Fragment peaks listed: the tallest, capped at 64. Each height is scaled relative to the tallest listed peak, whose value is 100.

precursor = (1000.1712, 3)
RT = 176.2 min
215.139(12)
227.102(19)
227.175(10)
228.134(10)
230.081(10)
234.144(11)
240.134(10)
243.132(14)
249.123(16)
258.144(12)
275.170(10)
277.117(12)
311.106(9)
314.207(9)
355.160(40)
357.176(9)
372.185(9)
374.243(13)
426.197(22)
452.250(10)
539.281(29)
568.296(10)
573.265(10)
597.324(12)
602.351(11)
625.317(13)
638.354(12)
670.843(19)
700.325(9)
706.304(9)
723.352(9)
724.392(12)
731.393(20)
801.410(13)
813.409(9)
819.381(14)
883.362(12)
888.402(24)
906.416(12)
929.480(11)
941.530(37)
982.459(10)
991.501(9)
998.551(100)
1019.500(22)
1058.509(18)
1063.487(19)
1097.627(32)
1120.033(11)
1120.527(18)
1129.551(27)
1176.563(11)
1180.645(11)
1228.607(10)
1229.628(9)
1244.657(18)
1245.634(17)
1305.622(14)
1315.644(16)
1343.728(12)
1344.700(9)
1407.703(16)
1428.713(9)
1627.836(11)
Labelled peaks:
275.170,y2 +QK
374.243,y3 +V
602.351,y5 +EV
731.393,y6 +E
941.530,y8 +PI
998.551,y9 +G
1097.627,y10 +V
1244.657,y11 +M[+15.9949]
1407.703,y12 +Y
813.409,y14^2+ +AF
314.207,b3 +SIL
906.416,b9
1019.500,b10 +L
258.144,y2-NH3
1343.728,y12-CH4SO
1305.622,y23-H2O^2+
539.281,b6-H2O
888.402,b9-H2O
228.134,int(LGG)
355.160,int(PEQ)
357.176,int(LGGE)
426.197,int(PEQA)
568.296,int(PIEEV)
573.265,int(PEQAF)
Likeliest peptide: SILGGEYDALPEQAFYM[+15.9949]VGPIEEVVQK [strong]
Mods: oxidation on M17 | Precursor mass error: +7.9 ppm | Cleavages seen: 13 of 26 | Observed mass: 2997.492 Da | Stretches of unproven order: S1-L3, G4-A9, P11-Q13, A14-F15, P20-I21, E23-V24, Q26-K27

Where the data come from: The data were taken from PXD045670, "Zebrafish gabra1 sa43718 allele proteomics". The origin of the sample is Danio rerio. Conditions of this sample: material: whole brain homogenate. Protease: trypsin. Instrument | Q Exactive.